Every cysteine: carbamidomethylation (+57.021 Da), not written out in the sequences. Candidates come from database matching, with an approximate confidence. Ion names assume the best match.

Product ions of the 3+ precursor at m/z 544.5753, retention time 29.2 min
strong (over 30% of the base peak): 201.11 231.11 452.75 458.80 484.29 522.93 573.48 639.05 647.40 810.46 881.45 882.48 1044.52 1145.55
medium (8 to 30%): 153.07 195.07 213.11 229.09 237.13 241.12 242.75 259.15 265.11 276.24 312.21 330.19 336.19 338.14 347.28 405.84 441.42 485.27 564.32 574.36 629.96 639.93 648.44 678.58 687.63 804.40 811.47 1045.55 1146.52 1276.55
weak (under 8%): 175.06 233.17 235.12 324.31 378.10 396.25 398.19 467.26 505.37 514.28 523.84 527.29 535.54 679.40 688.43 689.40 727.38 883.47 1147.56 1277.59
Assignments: 175.06 y1 +R | 276.24 y2 +T | 347.28 y3 +A | 484.29 y4 +H | 242.75 y4^2+ | 647.40 y5 +Y | 324.31 y5^2+ | 810.46 y6 +Y | 405.84 y6^2+ | 881.45 y7 +A | 441.42 y7^2+ | 1044.52 y8 +Y | 522.93 y8^2+ | 1145.55 y9 +T | 573.48 y9^2+ | 1276.55 y10 +M | 639.05 y10^2+ | 687.63 y11^2+ +P | 458.80 y11^3+ | 259.15 b2 +EE | 330.19 y3-NH3 | 467.26 y4-NH3 | 564.32 y9-H2O^2+ | 629.96 y10-H2O^2+ | 241.12 b2-H2O | 338.14 b3-H2O | 804.40 b7-H2O | 231.11 a2 | 678.58 y11-H2O^2+ or b11^2+ | 485.27 y4 isotope | 648.44 y5 isotope | 811.47 y6 isotope | 882.48 y7 isotope | 1045.55 y8 isotope | 1146.52 y9 isotope | 1277.59 y10 isotope
Leading candidate: EEPMTYAYYHATR (prob. 99%)
Modifications: none
Monoisotopic mass: 1630.7086 Da
Backbone bonds with an ion: 11 of 12
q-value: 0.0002

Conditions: Experimental condition: organism: enrichment culture (Acetobacterium wieringae and Comamonas sp.); material: cells; medium: H2/bicarbonate minimal medium; treatment: isoprene; time: 10 days. Proteins were cut into peptides with trypsin. Which instrument and fragmentation? Orbitrap Fusion Lumos and HCD. Low-resolution MS/MS; allow 0.5 m/z on fragment masses.